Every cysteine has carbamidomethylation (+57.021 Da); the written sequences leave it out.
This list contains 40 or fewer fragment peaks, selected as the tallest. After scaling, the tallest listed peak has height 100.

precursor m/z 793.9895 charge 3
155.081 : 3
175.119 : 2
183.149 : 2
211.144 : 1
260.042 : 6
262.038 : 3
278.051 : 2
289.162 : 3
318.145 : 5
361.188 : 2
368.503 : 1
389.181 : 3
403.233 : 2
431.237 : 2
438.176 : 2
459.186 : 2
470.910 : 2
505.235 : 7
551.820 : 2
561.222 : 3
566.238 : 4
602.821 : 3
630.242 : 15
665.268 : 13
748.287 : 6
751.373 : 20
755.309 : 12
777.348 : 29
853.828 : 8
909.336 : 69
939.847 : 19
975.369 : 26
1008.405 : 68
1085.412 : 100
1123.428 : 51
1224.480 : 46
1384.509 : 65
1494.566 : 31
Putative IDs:
#1 LPGYAGDGHQCTDVDECSENR [99%]
Calculated monoisotopic mass: 2378.9492 Da
Mass error: -1.1 ppm
Matched intensity: 82%
Backbone bonds with an ion: 13 of 20
Source protein: Nidogen-2 (NID2, Q14112)
Specificity: one end was not made by the enzyme
Residues whose order the peaks leave open: L1-P2, G3-Y4, G6-D7, G8-Q10, D15-E16, S18-E19
Explained peaks:
155.081 : 3 [int PG]
175.119 : 2 [y1]
183.149 : 2 [a2]
211.144 : 1 [b2]
260.042 : 6 [unassigned]
262.038 : 3 [unassigned]
278.051 : 2 [unassigned]
289.162 : 3 [y2]
318.145 : 5 [int PGY]
361.188 : 2 [unassigned]
368.503 : 1 [unassigned]
389.181 : 3 [int PGYA]
403.233 : 2 [unassigned]
431.237 : 2 [unassigned]
438.176 : 2 [int DGHQ]
459.186 : 2 [unassigned]
470.910 : 2 [unassigned]
505.235 : 7 [y4]
551.820 : 2 [unassigned]
561.222 : 3 [unassigned]
566.238 : 4 [unassigned]
602.821 : 3 [unassigned]
630.242 : 15 [unassigned]
665.268 : 13 [y5]
748.287 : 6 [unassigned]
751.373 : 20 [unassigned]
755.309 : 12 [unassigned]
777.348 : 29 [unassigned]
853.828 : 8 [y14++]
909.336 : 69 [y7]
939.847 : 19 [y16++]
975.369 : 26 [y17++]
1008.405 : 68 [y8]
1085.412 : 100 [y19++]
1123.428 : 51 [y9]
1224.480 : 46 [y10]
1384.509 : 65 [y11]
1494.566 : 31 [y12-H2O]

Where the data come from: Species: Homo sapiens. The study asks whether the tumor extracellular matrix directly educates tumor-associated macrophage phenotypes in ovarian cancer omental metastasis. Patient metastatic tissues were decellularized, and their ECM composition was profiled by ECM-focused proteomics; these profiles were grouped into ECM composition groups and related to disease score and immune cell counts. Monocytes were then cultured on the decellularized tissues. Sample details: clinical group: ovarian cancer metastasis; extract: ECM enrichment, urea solubilization, trypsin digest. Protease used: trypsin. The measurements were made on Q Exactive.